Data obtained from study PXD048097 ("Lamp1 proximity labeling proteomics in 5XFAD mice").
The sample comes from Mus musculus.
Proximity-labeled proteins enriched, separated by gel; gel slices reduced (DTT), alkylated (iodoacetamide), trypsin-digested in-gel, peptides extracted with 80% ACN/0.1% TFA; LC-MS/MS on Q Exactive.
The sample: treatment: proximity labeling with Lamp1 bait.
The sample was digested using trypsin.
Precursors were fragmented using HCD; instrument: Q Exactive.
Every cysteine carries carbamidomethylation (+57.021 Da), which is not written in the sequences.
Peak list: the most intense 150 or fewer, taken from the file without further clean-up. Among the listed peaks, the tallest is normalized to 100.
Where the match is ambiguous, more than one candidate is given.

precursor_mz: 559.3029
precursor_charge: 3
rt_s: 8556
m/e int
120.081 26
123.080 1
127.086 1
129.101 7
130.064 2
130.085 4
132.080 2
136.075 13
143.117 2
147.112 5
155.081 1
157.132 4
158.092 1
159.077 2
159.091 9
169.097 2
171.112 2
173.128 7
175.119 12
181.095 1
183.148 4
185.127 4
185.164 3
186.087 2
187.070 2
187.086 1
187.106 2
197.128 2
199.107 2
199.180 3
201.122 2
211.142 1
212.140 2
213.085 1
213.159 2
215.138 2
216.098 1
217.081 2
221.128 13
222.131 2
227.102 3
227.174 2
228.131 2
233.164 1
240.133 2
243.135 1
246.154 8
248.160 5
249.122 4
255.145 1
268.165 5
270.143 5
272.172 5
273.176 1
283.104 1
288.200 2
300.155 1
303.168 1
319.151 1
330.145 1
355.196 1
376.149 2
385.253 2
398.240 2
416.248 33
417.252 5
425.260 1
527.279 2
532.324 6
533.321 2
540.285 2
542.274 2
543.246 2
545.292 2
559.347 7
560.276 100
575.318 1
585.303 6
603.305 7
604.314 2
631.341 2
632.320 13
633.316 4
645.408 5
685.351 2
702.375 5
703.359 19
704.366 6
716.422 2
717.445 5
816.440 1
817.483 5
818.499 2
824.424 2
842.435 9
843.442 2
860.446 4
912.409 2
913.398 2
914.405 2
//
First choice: TPIGSFLGSLASQ(deam)PATK
Est. probability: 0.99
Modified residues: deamidation on Q13
Protein match: Acetyl-CoA acetyltransferase, mitochondrial (Acat1, Q8QZT1)
Neutral mass: 1674.887 Da
Residues the ladder does not order: T1-P2, I3-F6, L7-S9, P14-A15
Fragment ions: imm. F (120.081), y1-H2O (129.101), y1-NH3 (130.085), y1 (147.112), int. LA-CO (157.132), int. AS (159.077), int. PA (169.097), a2 (171.112), int. SL-CO (173.128), b2-H2O (181.095), int. PI-CO (183.148), int. LA (185.127), b2 (199.107), int. SL (201.122), int. PI (211.142), int. SQ(deam) (217.081), int. Q(deam)P (227.102), y2 (248.160), int. PIG (268.165), int. PAT (270.143), int. PIGS (355.196), y4-H2O (398.240), y4 (416.248), y4 isotope (417.252), y5-H2O (527.279), y5 (545.292), a6 (575.318), b6-H2O (585.303), b6 (603.305), b6 isotope (604.314), y6 (632.320), y7-H2O (685.351), y7 (703.359), y7 isotope (704.366), y8 (816.440), b9-H2O (842.435), b9-H2O isotope (843.442), b9 (860.446)